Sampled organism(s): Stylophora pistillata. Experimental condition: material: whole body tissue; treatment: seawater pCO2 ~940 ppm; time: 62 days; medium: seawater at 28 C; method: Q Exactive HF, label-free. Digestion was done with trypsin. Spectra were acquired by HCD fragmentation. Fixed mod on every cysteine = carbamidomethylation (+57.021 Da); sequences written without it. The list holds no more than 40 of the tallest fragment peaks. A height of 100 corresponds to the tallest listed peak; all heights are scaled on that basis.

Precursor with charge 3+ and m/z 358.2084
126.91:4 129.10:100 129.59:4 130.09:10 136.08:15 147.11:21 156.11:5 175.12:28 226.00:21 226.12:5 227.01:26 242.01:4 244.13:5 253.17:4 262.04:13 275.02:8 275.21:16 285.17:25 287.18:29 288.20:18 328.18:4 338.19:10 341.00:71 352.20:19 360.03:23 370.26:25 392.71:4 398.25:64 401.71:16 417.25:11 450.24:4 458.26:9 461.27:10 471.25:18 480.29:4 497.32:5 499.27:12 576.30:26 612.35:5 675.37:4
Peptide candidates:
1) RGAIVDADKK (prob. 99%)
PTMs: none | Theoretical neutral mass: 1071.6037 Da | Error: -0.3 ppm | Intensity explained: 50% | Backbone bonds with an ion: 6 of 9 | Protein: Dynein heavy chain, cytoplasmic (Dync1h1, A0A2B4SQK7) | Protein's organism: Stylophora pistillata | Neutral mass: 1071.603 Da | Order not shown by the fragments: R1-A3, A7-D8
Fragment ions:
126.91 4 ?
129.10 100 y1-H2O
129.59 4 y2-NH3²⁺
130.09 10 y1-NH3
136.08 15 ?
147.11 21 y1
156.11 5 ?
175.12 28 ?
226.00 21 ?
226.12 5 ?
227.01 26 ?
242.01 4 ?
244.13 5 ?
253.17 4 ?
262.04 13 ?
275.02 8 ?
275.21 16 y2
285.17 25 b3
287.18 29 ?
288.20 18 ?
328.18 4 internal IVD
338.19 10 y6²⁺
341.00 71 ?
352.20 19 prec-H2O³⁺
360.03 23 ?
370.26 25 a4
392.71 4 ?
398.25 64 b4
401.71 16 ?
417.25 11 ?
450.24 4 y9-NH3²⁺
458.26 9 ?
461.27 10 y4
471.25 18 ?
480.29 4 b5-NH3
497.32 5 b5
499.27 12 ?
576.30 26 y5
612.35 5 b6
675.37 4 y6